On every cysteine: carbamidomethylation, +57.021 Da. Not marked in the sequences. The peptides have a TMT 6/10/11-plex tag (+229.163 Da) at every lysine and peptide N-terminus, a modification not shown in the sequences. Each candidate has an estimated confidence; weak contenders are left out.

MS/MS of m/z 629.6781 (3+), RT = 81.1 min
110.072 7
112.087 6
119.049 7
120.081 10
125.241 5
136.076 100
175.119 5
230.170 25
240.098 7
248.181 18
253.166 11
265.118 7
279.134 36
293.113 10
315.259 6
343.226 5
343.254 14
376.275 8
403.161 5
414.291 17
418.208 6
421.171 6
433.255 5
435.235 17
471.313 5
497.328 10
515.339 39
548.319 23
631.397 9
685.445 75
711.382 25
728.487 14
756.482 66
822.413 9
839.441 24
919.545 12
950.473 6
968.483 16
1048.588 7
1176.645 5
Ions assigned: y2 +PY 279.13, y3 +R 435.24, y4 +L 548.32, y5 +Y 711.38, y6 +Q 839.44, y7 +E 968.48, b1 +L 343.25, b2 +A 414.29, b3 +T 515.34, b5 +LG 685.45, b6 +A 756.48, b7 +Y 919.55, b8 +E 1048.59, b9 +Q 1176.65, y3-NH3 418.21, y6-NH3 822.41, y7-H2O 950.47, b3-H2O 497.33, a1 315.26, a6 728.49, internal YE-CO 265.12, internal YE 293.11, internal YEQ-H2O 403.16, internal YEQ 421.17, internal YLR 433.26, immonium R-NH3 112.09, immonium Y 136.08, tag ion 230.17
Peptide: LATLGAYEQYLRPY, probability 99%
Modified residues: only the fixed ones
Chemical formula: C86[13C]4H136N19[15N]O24
Calculated monoisotopic mass: 1886.0141 Da
Mass error: -0.9 ppm
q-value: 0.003
Protein match: Apolipoprotein A-II (apoa2, A0A8C5A7M9)
Location: 105-118
Species: Gadus morhua
Observed mass: 1886.012 Da
Peptide ends: one end was not made by the enzyme
Residues the ladder does not order: L4-G5, P13-Y14

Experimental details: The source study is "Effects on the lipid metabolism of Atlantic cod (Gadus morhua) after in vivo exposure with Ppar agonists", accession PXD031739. This sample is of Gadus morhua origin. Juvenile male Atlantic cod were injected with the Ppar agonists WY-14,643 or GW501516 at low and high dose, or with solvent control. Liver proteomics with TMT 10-plex labelling was used to study effects on lipid metabolism. Sample conditions: material: liver. Protease for the digest: trypsin. Instrument: Q Exactive, HCD.